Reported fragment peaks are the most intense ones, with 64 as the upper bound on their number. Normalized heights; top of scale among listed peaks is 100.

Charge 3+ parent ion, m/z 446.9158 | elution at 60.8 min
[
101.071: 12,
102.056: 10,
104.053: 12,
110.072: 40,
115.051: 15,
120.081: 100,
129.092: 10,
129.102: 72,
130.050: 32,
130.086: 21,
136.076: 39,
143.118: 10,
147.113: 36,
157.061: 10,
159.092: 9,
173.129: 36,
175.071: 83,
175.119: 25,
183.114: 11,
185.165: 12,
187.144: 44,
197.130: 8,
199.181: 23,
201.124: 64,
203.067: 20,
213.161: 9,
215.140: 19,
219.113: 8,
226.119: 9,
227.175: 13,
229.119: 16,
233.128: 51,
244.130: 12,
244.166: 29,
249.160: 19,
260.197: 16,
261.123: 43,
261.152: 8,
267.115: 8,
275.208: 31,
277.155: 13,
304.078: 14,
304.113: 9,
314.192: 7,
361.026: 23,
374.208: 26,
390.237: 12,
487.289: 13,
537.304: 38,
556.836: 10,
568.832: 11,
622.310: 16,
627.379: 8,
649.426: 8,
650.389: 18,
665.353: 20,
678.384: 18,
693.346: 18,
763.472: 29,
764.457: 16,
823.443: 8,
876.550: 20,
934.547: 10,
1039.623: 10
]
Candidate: DSPYILLFDKK (99%)
Modifications: none | Elemental formula: C64H99N13O18 | Monoisotopic mass: 1337.7231 Da | Mass error: +1.8 ppm | Bonds covered: 9 of 10 | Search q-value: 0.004 | Source protein: Chaperonin GroEL (groEL, A0ABY0TZC6) | Location: 216-226 | Measured neutral mass: 1337.726 Da | Cleavage: one end was not made by the enzyme
Marked peaks:
imm. F 120.081
y1-H2O 129.102
y1-NH3 130.086
imm. Y 136.076
y1 147.113
a2 175.071
b2 203.067
y2 275.208
internal PYI 374.208
y3 390.237
internal PYIL 487.289
y4 537.304
y9 2+ 568.832
y5 650.389
y6 763.472
y7 876.550
y8 1039.623

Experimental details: The origin of the sample is Maribacter sp. MAR_2009_72. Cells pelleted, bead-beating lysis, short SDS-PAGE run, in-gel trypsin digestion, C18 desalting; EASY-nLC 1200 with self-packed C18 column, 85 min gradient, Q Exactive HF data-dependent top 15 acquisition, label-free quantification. Proteins were proteolysed with trypsin. How were the spectra acquired? On Q Exactive HF, using HCD.